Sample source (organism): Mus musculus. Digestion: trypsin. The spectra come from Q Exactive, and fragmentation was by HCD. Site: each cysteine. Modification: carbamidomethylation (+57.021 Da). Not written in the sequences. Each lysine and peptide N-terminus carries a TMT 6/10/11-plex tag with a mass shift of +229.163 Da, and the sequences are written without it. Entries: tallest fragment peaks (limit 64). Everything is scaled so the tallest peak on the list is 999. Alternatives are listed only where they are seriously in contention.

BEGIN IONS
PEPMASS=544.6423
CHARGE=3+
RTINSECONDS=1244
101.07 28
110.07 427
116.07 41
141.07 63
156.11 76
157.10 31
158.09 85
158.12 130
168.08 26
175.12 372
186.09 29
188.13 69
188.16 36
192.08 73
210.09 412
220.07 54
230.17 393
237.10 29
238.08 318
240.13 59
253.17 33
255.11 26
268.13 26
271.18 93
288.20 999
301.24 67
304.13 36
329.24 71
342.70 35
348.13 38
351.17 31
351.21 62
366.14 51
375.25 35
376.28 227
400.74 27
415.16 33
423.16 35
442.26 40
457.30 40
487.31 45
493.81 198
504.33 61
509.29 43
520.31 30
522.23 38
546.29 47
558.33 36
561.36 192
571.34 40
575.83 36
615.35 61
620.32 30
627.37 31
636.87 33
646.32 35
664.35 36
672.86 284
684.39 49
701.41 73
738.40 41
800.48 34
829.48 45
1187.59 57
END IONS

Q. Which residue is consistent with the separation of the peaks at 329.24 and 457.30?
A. Here the gap is 128.06, a match for glutamine (Q) with its residue mass of 128.06.

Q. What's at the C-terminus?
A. R, arginine.

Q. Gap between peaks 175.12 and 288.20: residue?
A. Observed 113.08, residue mass 113.08, matched to leucine or isoleucine (L/I).

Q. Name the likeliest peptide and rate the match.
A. VQKGDENDIR (confident, 99%)

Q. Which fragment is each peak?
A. 175.12 -> y1 +R, 288.20 -> y2 +I, 646.32 -> y5 +END, 329.24 -> b1 +V, 457.30 -> b2 +Q, 493.81 -> b5^2 +KGD, 558.33 -> b6^2 +E, 615.35 -> b7^2 +N, 672.86 -> b8^2 +D, 158.09 -> y1-17, 271.18 -> y2-17, 664.35 -> b8-17^2, 301.24 -> a1, 101.07 -> imm(Q), 230.17 -> intact tag

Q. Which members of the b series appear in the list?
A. b1, b2, b5, b6, b7 and b8.